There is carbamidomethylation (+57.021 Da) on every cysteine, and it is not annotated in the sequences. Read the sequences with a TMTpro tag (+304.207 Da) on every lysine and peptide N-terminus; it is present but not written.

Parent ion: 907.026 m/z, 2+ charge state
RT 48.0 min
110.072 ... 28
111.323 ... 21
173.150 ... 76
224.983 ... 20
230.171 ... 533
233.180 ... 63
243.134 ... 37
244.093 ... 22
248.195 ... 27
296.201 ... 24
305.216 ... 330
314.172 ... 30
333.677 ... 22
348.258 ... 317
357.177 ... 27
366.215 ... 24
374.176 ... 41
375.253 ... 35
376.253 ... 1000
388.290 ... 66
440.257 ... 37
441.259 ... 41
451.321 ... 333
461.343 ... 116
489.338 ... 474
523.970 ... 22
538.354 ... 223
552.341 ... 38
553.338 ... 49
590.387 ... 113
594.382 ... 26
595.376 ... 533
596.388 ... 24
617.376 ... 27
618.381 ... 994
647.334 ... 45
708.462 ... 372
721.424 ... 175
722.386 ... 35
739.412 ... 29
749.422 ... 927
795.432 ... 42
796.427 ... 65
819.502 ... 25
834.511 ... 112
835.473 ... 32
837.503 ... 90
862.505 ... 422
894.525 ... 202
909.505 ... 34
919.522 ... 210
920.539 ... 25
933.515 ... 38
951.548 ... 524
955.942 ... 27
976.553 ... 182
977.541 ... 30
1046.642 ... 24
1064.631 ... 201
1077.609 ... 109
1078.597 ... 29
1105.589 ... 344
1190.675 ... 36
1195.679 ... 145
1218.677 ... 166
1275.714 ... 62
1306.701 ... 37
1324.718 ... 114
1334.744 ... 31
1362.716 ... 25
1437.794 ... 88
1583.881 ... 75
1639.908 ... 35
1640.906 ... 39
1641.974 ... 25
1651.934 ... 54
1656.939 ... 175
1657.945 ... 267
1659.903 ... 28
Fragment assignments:
mz,ion
376.253,b1
618.381,b3
749.422,b4
595.376,y3
951.548,y7
489.338,b2
862.505,b5
708.462,y4
1105.589,b8
451.321,y1
305.216,tag ion
348.258,a1
538.354,y2
919.522,b6
894.525,y6
1064.631,y8
976.553,b7
721.424,a4
1218.677,b9
1195.679,y9
461.343,a2
1324.718,y10
590.387,a3
834.511,a5
837.503,y5
1437.794,y11
374.176,int(IEM)
243.134,int(IE)
1306.701,y10-H2O
1190.675,a9
357.177,int(LGGE)
244.093,int(GGE)
Candidates, best first: {"AIEMLGGELGSK": "99%"}
PTMs: only the fixed ones
Formula: C67[13C]14H139N15[15N]4O24S
Calculated mass: 1812.0312 Da
Organism: Mus musculus
Precursor neutral mass: 1812.037 Da
Residues whose order the peaks leave open: none

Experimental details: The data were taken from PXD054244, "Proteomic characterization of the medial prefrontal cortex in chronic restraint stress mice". Sample: Mus musculus. Sample conditions: material: medial prefrontal cortex. Proteolytic enzyme: trypsin. Mass spectrometer used: Orbitrap Fusion Lumos.